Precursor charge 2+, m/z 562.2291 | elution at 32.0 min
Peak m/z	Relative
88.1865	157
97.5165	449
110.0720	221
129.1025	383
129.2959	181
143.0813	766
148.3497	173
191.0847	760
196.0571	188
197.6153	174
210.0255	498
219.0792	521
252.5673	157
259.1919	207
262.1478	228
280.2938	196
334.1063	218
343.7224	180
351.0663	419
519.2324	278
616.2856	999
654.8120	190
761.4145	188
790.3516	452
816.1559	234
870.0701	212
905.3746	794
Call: SMDSSPPC(cam)SR (confidence 99%)
Modified residues: carbamidomethylation on C8; Theoretical neutral mass: 1122.4434 Da; Explained intensity: 45%; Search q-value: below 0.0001
Fragment ions:
191.0847: a2
219.0792: b2
262.1478: y2
334.1063: b3
519.2324: y4
616.2856: y5
790.3516: y7
905.3746: y8

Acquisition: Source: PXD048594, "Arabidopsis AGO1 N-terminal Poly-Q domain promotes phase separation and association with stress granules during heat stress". Sampled organism(s): Arabidopsis thaliana. Conditions of this sample: material: seedlings, GFP immunoprecipitate. Proteins were subjected to digestion with trypsin. Instrument = Q Exactive Plus.